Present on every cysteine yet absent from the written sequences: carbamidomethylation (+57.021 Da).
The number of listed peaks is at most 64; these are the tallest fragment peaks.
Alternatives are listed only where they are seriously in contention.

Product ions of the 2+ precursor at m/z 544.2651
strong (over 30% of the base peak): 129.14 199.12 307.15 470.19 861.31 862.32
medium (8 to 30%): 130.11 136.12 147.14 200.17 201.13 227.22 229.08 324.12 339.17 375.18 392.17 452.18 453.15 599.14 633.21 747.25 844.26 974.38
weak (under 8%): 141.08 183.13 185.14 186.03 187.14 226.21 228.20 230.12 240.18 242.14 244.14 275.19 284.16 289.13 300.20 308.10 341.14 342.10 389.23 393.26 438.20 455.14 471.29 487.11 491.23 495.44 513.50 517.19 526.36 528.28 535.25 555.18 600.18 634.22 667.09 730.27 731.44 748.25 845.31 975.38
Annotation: 147.14 y1 +K, 307.15 y2 +C, 470.19 y3 +Y, 633.21 y4 +Y, 747.25 y5 +N, 861.31 y6 +N, 974.38 y7 +I, 227.22 b2 +LI, 341.14 b3 +N, 455.14 b4 +N, 129.14 y1-H2O, 289.13 y2-H2O, 452.18 y3-H2O, 730.27 y5-NH3, 844.26 y6-NH3, 324.12 b3-NH3, 438.20 b4-NH3, 199.12 a2, 535.25 precursor-H2O²⁺, 136.12 imm Y, 471.29 y3 iso1, 634.22 y4 iso1, 748.25 y5 iso1, 845.31 y6-NH3 iso1, 862.32 y6 iso1, 975.38 y7 iso1
Proposed peptide: LINNYYCK (high)
Modified residues: only the fixed ones
Formula: C49H74N12O14S
Error: -1.1 ppm
Backbone bonds with an ion: 7 of 7
Observed mass: 1086.516 Da
Order not shown by the fragments: none

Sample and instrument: The sample was taken from Plasmodium berghei anka. Conditions of this sample: strain: ANKA. Low-resolution MS/MS; allow 0.5 m/z on fragment masses.